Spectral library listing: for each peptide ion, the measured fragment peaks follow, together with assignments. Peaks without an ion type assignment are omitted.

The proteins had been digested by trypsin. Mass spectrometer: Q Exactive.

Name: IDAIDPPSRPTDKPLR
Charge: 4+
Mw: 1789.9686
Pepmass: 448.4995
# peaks
826.4760: 12 <y7>; 654.3200: 14 <int. PSRPTD>; 632.3620: 100 <y11++>; 623.8518: 15 <y11-NH3++>; 623.3579: 6 <y11-H2O++>
583.8353: 54 <y10++>; 575.3246: 9 <y10-NH3++>; 513.3508: 69 <y4>; 438.2489: 5 <int. PPSR>; 421.9103: 13 <y11+++>
385.2548: 12 <y3>; 341.1922: 5 <int. PSR>; 300.1550: 14 <b3>; 229.1183: 29 <b2>; 201.1232: 20 <a2>
187.0715: 17 <int. DA>; 185.1289: 7 <int. AI>; 185.0917: 8 <int. PS>; 175.1191: 30 <y1>; 159.0765: 21 <int. DA-CO>
157.1336: 28 <int. AI-CO>
Confidence: high, 99%